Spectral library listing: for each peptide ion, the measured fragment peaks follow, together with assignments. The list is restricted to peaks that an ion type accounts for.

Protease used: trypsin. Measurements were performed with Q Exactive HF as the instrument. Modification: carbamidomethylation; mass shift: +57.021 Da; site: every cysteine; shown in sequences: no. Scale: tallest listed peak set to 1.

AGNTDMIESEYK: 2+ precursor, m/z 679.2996
101.072 = 0.141 a2 / 129.102 = 1.000 y1-H2O
130.087 = 0.240 y1-NH3 / 136.076 = 0.492 Y immonium
147.113 = 0.555 y1 / 310.175 = 0.392 y2
344.151 = 0.136 b4 / 655.293 = 0.233 y5
768.374 = 0.198 y6 / 1030.410 = 0.156 b10-H2O
1115.495 = 0.147 y9
Estimated probability: 0.99

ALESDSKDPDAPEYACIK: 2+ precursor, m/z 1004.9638
147.112 = 0.061 y1 / 157.134 = 0.224 a2
185.129 = 0.227 b2 / 216.135 = 0.066 int. SK
314.170 = 0.121 b3 / 420.225 = 0.238 y3
491.264 = 0.230 y4 / 654.323 = 0.072 y5
828.364 = 0.095 b8-H2O / 846.381 = 0.502 b8
848.372 = 0.076 y15^2 / 880.426 = 0.491 y7
912.899 = 0.070 y16^2 / 951.457 = 0.443 y8
995.961 = 0.061 p-H2O^2 / 1058.463 = 0.188 b10
1129.497 = 0.216 b11 / 1163.540 = 1.000 y10
1209.538 = 0.216 b12-NH3 / 1278.570 = 0.410 y11
Estimated probability: 0.99

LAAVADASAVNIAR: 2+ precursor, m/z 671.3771
157.133 = 0.283 a2 / 175.118 = 0.428 y1
185.128 = 0.798 b2 / 242.150 = 0.302 int. AAV
256.164 = 0.809 b3 / 456.249 = 0.144 y4-NH3
801.449 = 0.412 y8 / 916.483 = 0.554 y9
987.519 = 1.000 y10 / 1086.588 = 0.129 y11
Estimated probability: 0.99

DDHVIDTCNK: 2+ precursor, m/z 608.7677
84.081 = 0.542 K-NH3 immonium / 86.097 = 0.355 L/I immonium
110.072 = 0.796 H immonium / 129.102 = 1.000 y1-H2O
130.087 = 0.198 y1-NH3 / 147.112 = 0.464 y1
244.130 = 0.073 y2-NH3 / 261.155 = 0.124 y2
368.122 = 0.293 b3 / 467.189 = 0.098 b4
522.229 = 0.057 y4 / 750.345 = 0.253 y6
849.405 = 0.081 y7
Estimated probability: 0.99

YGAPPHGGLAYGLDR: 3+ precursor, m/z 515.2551
110.071 = 0.130 H immonium / 136.076 = 1.000 Y immonium
175.119 = 0.187 y1 / 221.092 = 0.161 b2
228.134 = 0.070 int. GGL / 299.171 = 0.081 int. GGLA
460.251 = 0.062 y4 / 529.772 = 0.145 y10^2
626.824 = 0.338 y12^2 / 921.478 = 0.097 y9
Estimated probability: 0.90